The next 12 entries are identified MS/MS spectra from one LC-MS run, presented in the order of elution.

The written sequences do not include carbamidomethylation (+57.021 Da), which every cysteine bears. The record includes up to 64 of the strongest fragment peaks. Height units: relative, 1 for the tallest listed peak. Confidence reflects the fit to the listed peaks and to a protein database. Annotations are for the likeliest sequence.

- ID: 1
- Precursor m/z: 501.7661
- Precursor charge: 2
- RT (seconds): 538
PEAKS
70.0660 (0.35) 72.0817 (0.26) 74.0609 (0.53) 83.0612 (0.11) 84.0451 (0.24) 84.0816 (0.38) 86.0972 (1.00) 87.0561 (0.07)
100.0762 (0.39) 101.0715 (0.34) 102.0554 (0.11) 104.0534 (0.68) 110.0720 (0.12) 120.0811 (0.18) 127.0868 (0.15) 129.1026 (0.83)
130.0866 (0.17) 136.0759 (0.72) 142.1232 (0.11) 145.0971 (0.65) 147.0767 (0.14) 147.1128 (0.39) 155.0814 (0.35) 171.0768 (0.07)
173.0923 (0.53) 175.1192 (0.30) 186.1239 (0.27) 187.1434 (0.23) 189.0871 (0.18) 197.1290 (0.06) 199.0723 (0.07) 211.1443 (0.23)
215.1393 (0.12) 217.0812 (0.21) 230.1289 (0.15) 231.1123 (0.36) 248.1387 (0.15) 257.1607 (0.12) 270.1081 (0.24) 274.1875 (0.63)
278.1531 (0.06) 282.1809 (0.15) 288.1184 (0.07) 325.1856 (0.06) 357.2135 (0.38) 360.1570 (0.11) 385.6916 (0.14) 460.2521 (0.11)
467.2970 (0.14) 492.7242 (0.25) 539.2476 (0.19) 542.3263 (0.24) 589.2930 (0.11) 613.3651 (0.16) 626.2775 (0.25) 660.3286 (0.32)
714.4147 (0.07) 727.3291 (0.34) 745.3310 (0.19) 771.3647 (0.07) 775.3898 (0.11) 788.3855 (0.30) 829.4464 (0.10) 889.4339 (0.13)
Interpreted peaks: 86.0972 (Imm-L/I), 274.1875 (y(2)), 74.0609 (Imm-T), 101.0715 (Imm-Q), 660.3286 (y(6)), 788.3855 (y(7)), 175.1192 (y(1)), 72.0817 (Imm-V), 84.0451 (Imm-E-H2O), 187.1434 (a(2)), 385.6916 (y(7)-H2O^2), 889.4339 (y(8)), 215.1393 (b(2)), 257.1607 (y(2)-NH3), 102.0554 (Imm-E), 460.2521 (y(4)), 589.2930 (y(5)), 771.3647 (y(7)-NH3), 325.1856 (b(3)-H2O), 197.1290 (b(2)-H2O)
Peptide: ITQAEADVR
Conf.: 99%

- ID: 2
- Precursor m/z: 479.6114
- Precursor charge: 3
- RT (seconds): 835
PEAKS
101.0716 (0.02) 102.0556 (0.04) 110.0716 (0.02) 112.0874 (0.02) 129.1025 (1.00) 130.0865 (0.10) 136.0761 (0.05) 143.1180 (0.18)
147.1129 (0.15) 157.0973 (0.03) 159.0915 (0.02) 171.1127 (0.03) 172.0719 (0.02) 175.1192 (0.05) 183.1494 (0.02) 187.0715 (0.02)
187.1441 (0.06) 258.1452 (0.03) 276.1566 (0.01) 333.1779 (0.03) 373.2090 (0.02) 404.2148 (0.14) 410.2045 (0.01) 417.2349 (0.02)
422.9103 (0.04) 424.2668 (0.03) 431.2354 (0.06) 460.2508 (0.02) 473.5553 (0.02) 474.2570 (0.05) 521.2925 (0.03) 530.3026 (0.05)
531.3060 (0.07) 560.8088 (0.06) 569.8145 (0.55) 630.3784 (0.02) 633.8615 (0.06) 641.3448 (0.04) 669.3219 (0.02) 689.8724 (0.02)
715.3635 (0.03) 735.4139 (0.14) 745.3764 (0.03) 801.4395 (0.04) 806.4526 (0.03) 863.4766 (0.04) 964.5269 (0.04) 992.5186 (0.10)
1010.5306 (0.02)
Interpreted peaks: 129.1025 (y(1)-H2O), 569.8145 (y(11)^2), 143.1180 (a(2)), 147.1129 (y(1)), 404.2148 (y(4)), 130.0865 (y(1)-NH3), 560.8088 (y(11)-H2O^2), 633.8615 (y(12)^2), 422.9103 (y(12)^3), 102.0556 (Imm-E), 424.2668 (int(PGLR)), 715.3635 (y(7)), 521.2925 (y(10)^2), 258.1452 (y(2)-H2O), 333.1779 (y(3)), 171.1127 (b(2)), 112.0874 (Imm-R-NH3), 276.1566 (y(2))
Peptide: GLKPGLRPVDAGEK
Conf.: 99%

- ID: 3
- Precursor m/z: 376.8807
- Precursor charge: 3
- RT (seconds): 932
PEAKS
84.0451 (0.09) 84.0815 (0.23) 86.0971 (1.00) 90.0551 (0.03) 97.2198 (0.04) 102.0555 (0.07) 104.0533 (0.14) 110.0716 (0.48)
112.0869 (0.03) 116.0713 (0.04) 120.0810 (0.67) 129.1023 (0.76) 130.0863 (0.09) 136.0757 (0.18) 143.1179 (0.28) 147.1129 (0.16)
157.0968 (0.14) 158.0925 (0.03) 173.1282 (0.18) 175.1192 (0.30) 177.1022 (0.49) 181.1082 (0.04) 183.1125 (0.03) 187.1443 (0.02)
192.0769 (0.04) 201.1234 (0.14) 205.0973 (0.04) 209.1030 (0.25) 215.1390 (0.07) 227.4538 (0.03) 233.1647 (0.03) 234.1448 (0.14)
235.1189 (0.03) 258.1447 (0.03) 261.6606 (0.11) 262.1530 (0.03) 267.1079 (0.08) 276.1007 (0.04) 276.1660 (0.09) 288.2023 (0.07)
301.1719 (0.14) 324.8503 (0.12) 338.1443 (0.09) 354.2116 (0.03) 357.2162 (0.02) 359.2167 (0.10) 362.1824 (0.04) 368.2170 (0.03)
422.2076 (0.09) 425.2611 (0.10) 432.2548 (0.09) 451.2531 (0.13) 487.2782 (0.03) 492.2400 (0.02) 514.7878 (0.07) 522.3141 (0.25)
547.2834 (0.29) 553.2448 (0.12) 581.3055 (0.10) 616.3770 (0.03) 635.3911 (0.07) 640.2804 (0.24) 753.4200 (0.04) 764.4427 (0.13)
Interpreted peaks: 86.0971 (Imm-L/I), 129.1023 (a(2)), 110.0716 (Imm-H), 175.1192 (y(1)), 522.3141 (y(4)), 301.1719 (y(7)^3), 157.0968 (b(2)), 451.2531 (y(7)^2), 764.4427 (y(6)), 324.8503 (y(8)^3), 261.6606 (y(4)^2), 425.2611 (y(3)), 84.0451 (Imm-E-H2O), 338.1443 (int(AHE)), 102.0555 (Imm-E), 288.2023 (y(2)), 112.0869 (Imm-R-NH3), 158.0925 (y(1)-NH3)
Peptide: GVAHEIPHIR
Conf.: 99%

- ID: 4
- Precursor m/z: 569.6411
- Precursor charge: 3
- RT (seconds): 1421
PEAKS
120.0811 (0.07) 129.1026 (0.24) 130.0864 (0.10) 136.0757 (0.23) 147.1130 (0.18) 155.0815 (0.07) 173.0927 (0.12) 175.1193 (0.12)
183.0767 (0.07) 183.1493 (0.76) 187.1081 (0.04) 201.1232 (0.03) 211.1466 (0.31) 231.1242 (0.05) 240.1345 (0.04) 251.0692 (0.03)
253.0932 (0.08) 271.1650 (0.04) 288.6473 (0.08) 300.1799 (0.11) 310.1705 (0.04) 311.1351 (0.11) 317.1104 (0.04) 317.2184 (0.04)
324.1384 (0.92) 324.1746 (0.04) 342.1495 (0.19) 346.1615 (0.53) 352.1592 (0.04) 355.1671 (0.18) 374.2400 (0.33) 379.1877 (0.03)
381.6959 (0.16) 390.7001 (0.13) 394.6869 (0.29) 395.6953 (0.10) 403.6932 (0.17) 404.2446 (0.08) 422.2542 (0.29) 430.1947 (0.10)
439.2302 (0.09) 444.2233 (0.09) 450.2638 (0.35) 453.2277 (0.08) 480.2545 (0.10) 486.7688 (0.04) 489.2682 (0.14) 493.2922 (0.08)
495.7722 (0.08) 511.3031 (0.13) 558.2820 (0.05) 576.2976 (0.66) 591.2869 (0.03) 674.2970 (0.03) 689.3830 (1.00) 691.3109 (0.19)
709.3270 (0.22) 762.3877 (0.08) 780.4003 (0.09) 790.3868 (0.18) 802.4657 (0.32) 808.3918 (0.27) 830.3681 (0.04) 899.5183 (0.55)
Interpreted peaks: 689.3830 (y(7)), 576.2976 (y(6)), 899.5183 (y(9)), 346.1615 (b(6)-H2O^2), 450.2638 (y(9)^2), 374.2400 (y(4)), 802.4657 (y(8)), 808.3918 (b(7)), 129.1026 (y(1)-H2O), 709.3270 (b(6)), 691.3109 (b(6)-H2O), 790.3868 (b(7)-H2O), 147.1130 (y(1)), 355.1671 (b(6)^2), 489.2682 (y(5)), 173.0927 (a(2)), 311.1351 (b(3)-H2O), 130.0864 (y(1)-NH3), 480.2545 (int(KHDV)), 395.6953 (b(7)-H2O^2), 780.4003 (a(7)), 439.2302 (b(4)-H2O), 444.2233 (b(8)-H2O^2), 453.2277 (b(8)^2), 253.0932 (int(HD)), 183.0767 (b(2)-H2O), 317.2184 (y(3)), 352.1592 (int(HDV)), 317.1104 (int(SDGG)), 201.1232 (int(IS))
Peptide: EAQKHDVPIISDGGIK
Conf.: 99%

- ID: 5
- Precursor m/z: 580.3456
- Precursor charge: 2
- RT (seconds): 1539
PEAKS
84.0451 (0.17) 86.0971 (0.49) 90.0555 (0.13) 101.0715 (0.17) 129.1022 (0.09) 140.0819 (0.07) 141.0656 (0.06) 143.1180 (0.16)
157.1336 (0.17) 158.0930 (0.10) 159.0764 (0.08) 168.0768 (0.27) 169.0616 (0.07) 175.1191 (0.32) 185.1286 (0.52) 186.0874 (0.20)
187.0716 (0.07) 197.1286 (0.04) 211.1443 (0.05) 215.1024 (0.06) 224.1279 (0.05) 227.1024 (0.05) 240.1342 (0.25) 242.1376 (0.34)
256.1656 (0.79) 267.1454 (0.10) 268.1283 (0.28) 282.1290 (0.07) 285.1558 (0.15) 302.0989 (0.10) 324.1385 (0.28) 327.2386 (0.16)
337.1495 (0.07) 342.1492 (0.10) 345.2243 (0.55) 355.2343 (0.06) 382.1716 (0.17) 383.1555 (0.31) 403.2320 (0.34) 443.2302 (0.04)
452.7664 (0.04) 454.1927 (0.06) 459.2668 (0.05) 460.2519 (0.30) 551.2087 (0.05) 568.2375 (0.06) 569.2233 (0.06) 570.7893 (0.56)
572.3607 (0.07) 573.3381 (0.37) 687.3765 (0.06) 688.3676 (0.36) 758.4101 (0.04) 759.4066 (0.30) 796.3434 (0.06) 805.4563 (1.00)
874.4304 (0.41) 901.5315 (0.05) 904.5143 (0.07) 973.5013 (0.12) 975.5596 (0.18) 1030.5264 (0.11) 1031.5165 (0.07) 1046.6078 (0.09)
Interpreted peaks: 805.4563 (y(6)), 256.1656 (b(3)), 185.1286 (b(2)), 86.0971 (Imm-L/I), 403.2320 (y(6)^2), 175.1191 (y(1)), 975.5596 (y(8)), 157.1336 (a(2)), 84.0451 (Imm-E-H2O), 327.2386 (a(4)), 158.0930 (y(1)-NH3), 1046.6078 (y(9)), 355.2343 (b(4)), 452.7664 (y(7)^2)
Peptide: IAAVPEIYKR
Conf.: 99%
Likely also present: QGVDADINGLR, charge 2, m/z 579.30; its peaks: 186.0874 (b(2)), 285.1558 (b(3)), 345.2243 (y(3)), 459.2668 (y(4)), 687.3765 (y(6))

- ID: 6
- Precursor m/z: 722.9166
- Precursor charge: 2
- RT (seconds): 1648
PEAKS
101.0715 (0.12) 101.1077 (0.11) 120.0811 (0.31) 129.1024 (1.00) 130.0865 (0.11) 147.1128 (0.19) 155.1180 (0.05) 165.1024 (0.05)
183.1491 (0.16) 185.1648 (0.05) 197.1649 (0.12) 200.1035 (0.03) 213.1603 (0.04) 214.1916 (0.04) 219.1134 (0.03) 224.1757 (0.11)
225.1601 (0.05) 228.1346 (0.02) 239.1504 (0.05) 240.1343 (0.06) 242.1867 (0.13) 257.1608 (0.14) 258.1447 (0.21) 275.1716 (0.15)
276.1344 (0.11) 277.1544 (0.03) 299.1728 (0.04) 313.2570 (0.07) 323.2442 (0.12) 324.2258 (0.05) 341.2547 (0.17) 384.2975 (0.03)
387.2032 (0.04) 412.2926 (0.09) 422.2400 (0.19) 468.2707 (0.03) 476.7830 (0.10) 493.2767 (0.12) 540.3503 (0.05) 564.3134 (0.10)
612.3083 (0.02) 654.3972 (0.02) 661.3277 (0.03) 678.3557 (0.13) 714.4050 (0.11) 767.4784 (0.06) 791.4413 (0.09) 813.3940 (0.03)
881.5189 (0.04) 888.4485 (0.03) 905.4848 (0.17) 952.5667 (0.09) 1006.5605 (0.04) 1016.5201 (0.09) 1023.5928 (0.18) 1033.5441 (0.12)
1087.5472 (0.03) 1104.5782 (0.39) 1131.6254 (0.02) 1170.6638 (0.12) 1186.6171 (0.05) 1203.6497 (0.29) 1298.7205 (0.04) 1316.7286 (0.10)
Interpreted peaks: 129.1024 (y(1)-H2O), 1104.5782 (y(10)), 120.0811 (Imm-F), 1203.6497 (y(11)), 258.1447 (y(2)-NH3), 147.1128 (y(1)), 422.2400 (y(3)), 1023.5928 (b(10)), 341.2547 (b(3)), 905.4848 (y(8)), 275.1716 (y(2)), 257.1608 (y(2)-H2O), 242.1867 (b(2)), 678.3557 (y(6)), 493.2767 (y(4)), 101.0715 (Imm-Q), 323.2442 (b(3)-H2O), 1033.5441 (y(9)), 1170.6638 (b(11)), 276.1344 (int(FQ)), 224.1757 (b(2)-H2O), 130.0865 (y(1)-NH3), 714.4050 (precursor-NH3^2), 101.1077 (a(1)), 1316.7286 (y(12)), 564.3134 (y(5)), 476.7830 (b(9)^2), 412.2926 (b(4)), 952.5667 (b(9)), 1016.5201 (y(9)-NH3), 791.4413 (y(7)), 313.2570 (a(3)), 767.4784 (b(7)), 540.3503 (b(5)), 324.2258 (b(3)-NH3), 185.1648 (int(LV-CO)), 225.1601 (b(2)-NH3), 1186.6171 (y(11)-NH3), 881.5189 (b(8)), 213.1603 (int(LV)), 1006.5605 (b(10)-NH3), 1298.7205 (b(12)), 214.1916 (a(2)), 299.1728 (int(VAQ)), 1087.5472 (y(10)-NH3), 384.2975 (a(4)), 200.1035 (int(AQ)), 468.2707 (b(9)-NH3^2), 219.1134 (int(AF)), 661.3277 (y(6)-NH3), 654.3972 (b(6)), 228.1346 (int(NL))
Peptide: KLVAQNLNAAFQK
Conf.: 99%

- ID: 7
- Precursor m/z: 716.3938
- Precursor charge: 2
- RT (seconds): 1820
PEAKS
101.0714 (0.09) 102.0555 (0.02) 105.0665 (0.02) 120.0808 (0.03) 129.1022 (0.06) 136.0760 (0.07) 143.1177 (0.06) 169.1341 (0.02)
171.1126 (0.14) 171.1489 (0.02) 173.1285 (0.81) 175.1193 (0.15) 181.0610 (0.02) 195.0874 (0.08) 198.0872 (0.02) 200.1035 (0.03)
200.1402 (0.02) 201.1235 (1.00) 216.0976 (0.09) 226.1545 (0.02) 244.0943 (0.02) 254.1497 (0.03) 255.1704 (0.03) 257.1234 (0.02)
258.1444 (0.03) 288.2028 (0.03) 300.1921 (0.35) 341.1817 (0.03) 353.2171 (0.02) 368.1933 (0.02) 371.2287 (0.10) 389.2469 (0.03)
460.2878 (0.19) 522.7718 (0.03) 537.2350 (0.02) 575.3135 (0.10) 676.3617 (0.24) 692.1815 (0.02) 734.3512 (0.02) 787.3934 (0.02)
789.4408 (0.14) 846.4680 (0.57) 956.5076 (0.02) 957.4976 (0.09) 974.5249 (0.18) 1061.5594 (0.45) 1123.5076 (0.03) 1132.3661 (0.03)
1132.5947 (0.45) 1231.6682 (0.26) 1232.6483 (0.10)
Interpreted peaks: 201.1235 (b(2)), 173.1285 (a(2)), 846.4680 (y(8)), 1132.5947 (y(11)), 1061.5594 (y(10)), 300.1921 (b(3)), 1231.6682 (y(12)), 676.3617 (y(6)), 460.2878 (y(4)), 974.5249 (y(9)), 175.1193 (y(1)), 171.1126 (int(VA)), 789.4408 (y(7)), 371.2287 (b(4)), 575.3135 (y(5)), 957.4976 (y(9)-NH3), 216.0976 (int(SQ)), 101.0714 (Imm-Q), 143.1177 (int(VA-CO)), 258.1444 (int(VAS)), 389.2469 (y(3)), 522.7718 (y(10)-NH3^2), 288.2028 (y(2)), 956.5076 (y(9)-H2O), 353.2171 (b(4)-H2O), 198.0872 (int(SQ-H2O))
Peptide: TVVASQGLTDATLR
Conf.: 99%

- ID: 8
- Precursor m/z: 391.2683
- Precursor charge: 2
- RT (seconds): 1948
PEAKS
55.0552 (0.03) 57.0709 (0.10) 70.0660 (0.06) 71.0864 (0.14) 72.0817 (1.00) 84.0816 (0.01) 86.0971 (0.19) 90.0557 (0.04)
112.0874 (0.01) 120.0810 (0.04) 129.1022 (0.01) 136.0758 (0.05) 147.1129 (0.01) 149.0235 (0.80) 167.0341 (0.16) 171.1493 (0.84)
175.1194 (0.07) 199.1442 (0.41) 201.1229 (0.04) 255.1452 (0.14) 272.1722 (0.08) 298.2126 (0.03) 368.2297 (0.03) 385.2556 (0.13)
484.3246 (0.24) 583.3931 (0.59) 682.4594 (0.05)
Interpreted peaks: 72.0817 (Imm-V), 171.1493 (a(2)), 583.3931 (y(5)), 199.1442 (b(2)), 484.3246 (y(4)), 86.0971 (Imm-L/I), 255.1452 (y(2)-NH3), 385.2556 (y(3)), 272.1722 (y(2)), 175.1194 (y(1)), 70.0660 (Imm-P), 682.4594 (y(6)), 298.2126 (b(3)), 368.2297 (y(3)-NH3), 112.0874 (Imm-R-NH3)
Peptide: VVVVLPR
Conf.: 99%

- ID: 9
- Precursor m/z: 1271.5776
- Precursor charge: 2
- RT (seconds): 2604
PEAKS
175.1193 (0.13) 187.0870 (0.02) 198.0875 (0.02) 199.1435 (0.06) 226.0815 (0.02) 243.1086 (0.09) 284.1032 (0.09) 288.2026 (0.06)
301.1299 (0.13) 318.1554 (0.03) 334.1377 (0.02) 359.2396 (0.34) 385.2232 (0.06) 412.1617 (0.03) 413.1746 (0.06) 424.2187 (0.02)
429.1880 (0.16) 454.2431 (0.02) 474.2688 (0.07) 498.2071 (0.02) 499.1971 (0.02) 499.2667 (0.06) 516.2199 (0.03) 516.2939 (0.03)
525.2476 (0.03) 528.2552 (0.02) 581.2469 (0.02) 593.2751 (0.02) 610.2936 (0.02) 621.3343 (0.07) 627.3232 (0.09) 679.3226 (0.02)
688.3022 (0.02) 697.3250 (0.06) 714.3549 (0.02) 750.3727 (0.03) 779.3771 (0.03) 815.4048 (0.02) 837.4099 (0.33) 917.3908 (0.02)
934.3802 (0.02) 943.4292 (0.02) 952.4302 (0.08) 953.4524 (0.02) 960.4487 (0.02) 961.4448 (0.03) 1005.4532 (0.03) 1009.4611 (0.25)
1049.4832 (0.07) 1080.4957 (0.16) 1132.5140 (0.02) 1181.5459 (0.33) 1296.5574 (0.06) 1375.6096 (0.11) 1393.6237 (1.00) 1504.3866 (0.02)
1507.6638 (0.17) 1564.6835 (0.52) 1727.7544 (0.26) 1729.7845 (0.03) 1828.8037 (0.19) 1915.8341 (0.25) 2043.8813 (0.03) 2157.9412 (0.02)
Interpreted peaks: 1393.6237 (y(13)), 1564.6835 (y(15)), 359.2396 (y(3)), 1181.5459 (y(11)), 837.4099 (y(7)), 1727.7544 (y(16)), 1915.8341 (y(18)), 1009.4611 (y(9)), 1828.8037 (y(17)), 1507.6638 (y(14)), 1080.4957 (y(10)), 429.1880 (int(WNQ)), 301.1299 (int(WN)), 175.1193 (y(1)), 1375.6096 (y(13)-H2O), 627.3232 (b(5)), 243.1086 (int(NQ)), 952.4302 (y(8)), 621.3343 (y(5)), 474.2688 (y(4)), 499.2667 (b(4)), 288.2026 (y(2)), 1296.5574 (y(12)), 199.1435 (b(2)), 697.3250 (y(13)^2), 385.2232 (b(3)), 750.3727 (y(6)), 961.4448 (b(8)-NH3), 516.2199 (int(WNQS)), 2043.8813 (y(19)), 610.2936 (b(5)-NH3), 1132.5140 (b(10)-NH3), 714.3549 (b(6)), 2157.9412 (y(20)), 688.3022 (y(13)-H2O^2), 815.4048 (b(7)), 528.2552 (int(VWNQ)), 960.4487 (b(8)-H2O), 334.1377 (int(FDA))
Peptide: VVWNQSTYGNPDTAGDSEFDAIR
Conf.: 99%

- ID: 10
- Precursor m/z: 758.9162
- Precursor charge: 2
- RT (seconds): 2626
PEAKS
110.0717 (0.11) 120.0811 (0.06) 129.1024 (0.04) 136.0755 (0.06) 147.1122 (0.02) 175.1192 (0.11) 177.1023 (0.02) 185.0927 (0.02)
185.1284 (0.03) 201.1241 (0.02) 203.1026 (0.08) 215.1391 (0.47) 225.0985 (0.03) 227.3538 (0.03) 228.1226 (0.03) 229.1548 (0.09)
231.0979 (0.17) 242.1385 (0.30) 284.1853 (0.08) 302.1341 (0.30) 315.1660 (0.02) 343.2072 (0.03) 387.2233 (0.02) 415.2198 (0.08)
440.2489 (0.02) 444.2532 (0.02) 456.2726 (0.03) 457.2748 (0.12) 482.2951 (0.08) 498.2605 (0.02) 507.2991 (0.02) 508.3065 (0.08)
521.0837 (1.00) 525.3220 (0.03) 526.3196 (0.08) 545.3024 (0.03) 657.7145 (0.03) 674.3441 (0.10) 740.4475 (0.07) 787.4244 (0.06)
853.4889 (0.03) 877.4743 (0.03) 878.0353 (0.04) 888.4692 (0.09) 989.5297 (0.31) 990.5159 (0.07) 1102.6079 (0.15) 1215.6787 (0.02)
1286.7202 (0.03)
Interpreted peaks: 989.5297 (y(9)), 302.1341 (b(3)), 231.0979 (b(2)), 1102.6079 (y(10)), 175.1192 (y(1)), 674.3441 (y(6)), 888.4692 (y(8)), 203.1026 (a(2)), 415.2198 (b(4)), 787.4244 (y(7)), 545.3024 (y(5)), 343.2072 (y(3)), 1286.7202 (y(12)), 1215.6787 (y(11)), 444.2532 (y(4)), 387.2233 (a(4))
Peptide: TEALLTTLETTPAR
Conf.: 99%

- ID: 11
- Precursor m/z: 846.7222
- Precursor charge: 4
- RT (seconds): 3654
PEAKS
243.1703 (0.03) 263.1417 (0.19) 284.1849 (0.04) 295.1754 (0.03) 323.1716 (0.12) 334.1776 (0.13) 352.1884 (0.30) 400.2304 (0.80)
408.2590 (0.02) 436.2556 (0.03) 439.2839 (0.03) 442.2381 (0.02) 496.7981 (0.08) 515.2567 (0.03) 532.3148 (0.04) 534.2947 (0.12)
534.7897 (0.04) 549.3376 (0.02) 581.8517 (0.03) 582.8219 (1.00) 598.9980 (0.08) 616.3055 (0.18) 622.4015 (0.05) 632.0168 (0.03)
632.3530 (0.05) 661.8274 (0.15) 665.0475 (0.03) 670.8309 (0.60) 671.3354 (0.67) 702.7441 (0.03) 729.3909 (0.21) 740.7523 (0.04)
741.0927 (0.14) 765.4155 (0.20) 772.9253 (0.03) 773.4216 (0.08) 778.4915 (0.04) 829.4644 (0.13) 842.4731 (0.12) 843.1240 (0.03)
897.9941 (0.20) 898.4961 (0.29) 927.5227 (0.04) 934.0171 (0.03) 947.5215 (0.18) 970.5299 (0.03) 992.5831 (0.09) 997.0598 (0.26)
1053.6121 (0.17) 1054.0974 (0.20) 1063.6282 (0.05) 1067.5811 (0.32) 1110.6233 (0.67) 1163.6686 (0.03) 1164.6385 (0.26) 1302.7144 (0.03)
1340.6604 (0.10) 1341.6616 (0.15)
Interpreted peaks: 582.8219 (y(11)^2), 400.2304 (y(4)), 1110.6233 (b(22)^2), 1067.5811 (y(10)), 898.4961 (b(18)^2 13C), 1164.6385 (y(11)), 997.0598 (b(20)^2), 729.3909 (y(7)), 897.9941 (b(18)^2), 616.3055 (y(6)), 947.5215 (b(19)^2), 1053.6121 (b(21)^2), 829.4644 (b(17)^2), 842.4731 (y(8)), 534.2947 (y(10)^2), 323.1716 (int(PPQ)), 992.5831 (b(10)), 598.9980 (b(18)^3), 496.7981 (b(10)^2), 1063.6282 (b(11)), 622.4015 (b(6)), 632.3530 (b(19)^3 13C), 778.4915 (b(8)), 740.7523 (b(22)^3), 532.3148 (b(11)^2), 632.0168 (b(19)^3), 970.5299 (y(9)), 665.0475 (b(20)^3), 436.2556 (int(PPQL)), 515.2567 (y(5)), 581.8517 (b(12)^2), 439.2839 (b(9)^2), 702.7441 (b(21)^3), 772.9253 (b(16)^2), 549.3376 (int(PPQLL))
Peptide: VRIPGVVGVDAVMGGHLHVVLNPPQLLTDPAGR
Conf.: 99%

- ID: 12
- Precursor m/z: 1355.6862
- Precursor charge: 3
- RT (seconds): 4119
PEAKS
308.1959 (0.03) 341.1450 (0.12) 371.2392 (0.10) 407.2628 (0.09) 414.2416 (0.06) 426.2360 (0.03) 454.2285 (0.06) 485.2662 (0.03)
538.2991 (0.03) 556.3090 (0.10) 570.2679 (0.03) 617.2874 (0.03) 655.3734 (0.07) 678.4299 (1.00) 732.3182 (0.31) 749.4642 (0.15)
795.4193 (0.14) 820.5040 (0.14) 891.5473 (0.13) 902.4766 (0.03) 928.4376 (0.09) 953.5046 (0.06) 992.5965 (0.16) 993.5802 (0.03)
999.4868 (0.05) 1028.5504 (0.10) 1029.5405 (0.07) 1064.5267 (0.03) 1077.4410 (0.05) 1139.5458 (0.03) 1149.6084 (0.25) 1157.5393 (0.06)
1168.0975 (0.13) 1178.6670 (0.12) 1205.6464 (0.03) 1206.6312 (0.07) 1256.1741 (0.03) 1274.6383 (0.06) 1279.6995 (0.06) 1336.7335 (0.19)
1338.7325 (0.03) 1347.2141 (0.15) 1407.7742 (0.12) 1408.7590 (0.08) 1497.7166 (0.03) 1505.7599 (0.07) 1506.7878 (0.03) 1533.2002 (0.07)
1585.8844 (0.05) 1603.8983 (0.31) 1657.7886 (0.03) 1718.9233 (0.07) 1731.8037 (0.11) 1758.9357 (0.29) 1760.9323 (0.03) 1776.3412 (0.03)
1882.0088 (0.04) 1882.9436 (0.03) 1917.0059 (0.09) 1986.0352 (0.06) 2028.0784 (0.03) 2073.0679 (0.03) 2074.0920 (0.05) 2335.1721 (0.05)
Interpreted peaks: 678.4299 (y(6)), 1603.8983 (y(16)), 1336.7335 (y(13)), 992.5965 (y(10)), 749.4642 (y(7)), 820.5040 (y(8)), 1168.0975 (y(23)^2), 891.5473 (y(9)), 1178.6670 (y(11)), 341.1450 (int(PGAD)), 1407.7742 (y(14)), 556.3090 (b(6)), 371.2392 (y(3)), 407.2628 (int(PPLV)), 1718.9233 (y(17)), 655.3734 (b(7)), 454.2285 (int(PGADL)), 1279.6995 (y(12)), 1157.5393 (b(12)-NH3), 1585.8844 (y(16)-H2O), 2335.1721 (y(23)), 1882.0088 (y(18)), 308.1959 (int(PPL)), 485.2662 (b(5)), 538.2991 (b(6)-H2O), 426.2360 (int(PVAGT))
Peptide: SGQVLAVSGFNNVNDEVPGADLYDPVAGTWTAAAPPLVPR
Conf.: 90%

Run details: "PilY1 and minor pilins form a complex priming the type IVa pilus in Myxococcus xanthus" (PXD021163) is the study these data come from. Sampled organism(s): Myxococcus xanthus DK 1622. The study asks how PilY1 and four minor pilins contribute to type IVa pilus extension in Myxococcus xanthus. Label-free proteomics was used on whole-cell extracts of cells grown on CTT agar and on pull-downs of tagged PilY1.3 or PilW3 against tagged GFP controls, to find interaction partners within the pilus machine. Sample conditions: strain: DK1622 derivative. The peptides come from proteins digested with trypsin. Measured on Q Exactive.